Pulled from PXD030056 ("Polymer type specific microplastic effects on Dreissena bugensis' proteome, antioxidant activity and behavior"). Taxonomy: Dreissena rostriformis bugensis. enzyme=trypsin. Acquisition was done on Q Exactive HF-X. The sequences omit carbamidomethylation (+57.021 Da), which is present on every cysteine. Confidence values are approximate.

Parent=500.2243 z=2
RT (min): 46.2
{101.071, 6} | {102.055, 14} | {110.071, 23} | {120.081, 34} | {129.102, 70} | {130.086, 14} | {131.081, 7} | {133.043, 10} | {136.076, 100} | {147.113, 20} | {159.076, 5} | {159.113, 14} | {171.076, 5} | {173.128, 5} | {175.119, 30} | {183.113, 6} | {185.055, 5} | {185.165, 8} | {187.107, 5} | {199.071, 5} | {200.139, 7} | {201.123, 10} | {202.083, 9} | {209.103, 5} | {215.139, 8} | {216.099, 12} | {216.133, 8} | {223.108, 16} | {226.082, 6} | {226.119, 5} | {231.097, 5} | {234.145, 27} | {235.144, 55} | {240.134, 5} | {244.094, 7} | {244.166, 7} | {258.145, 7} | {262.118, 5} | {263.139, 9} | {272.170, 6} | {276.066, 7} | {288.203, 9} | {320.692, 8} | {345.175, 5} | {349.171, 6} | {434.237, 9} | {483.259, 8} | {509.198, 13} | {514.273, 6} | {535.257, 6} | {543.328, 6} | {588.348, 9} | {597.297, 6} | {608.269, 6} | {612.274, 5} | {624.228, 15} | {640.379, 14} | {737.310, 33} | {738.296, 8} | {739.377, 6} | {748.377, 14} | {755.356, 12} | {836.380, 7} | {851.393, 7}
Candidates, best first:
1. YVIDCDSK [confident, 99%]
Monoisotopic mass: 998.4379 Da; Cleavages seen: 7 of 7; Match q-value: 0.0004; Order not shown by the fragments: none
Peaks accounted for: 129.102 [y1-H2O+], 130.086 [y1-NH3+], 133.043 [imm. C(cam)], 136.076 [imm. Y], 147.113 [y1+], 216.133 [y2-H2O+], 234.145 [y2+], 235.144 [a2+], 263.139 [b2+], 349.171 [y3+], 509.198 [y4+], 624.228 [y5+], 737.310 [y6+], 836.380 [y7+]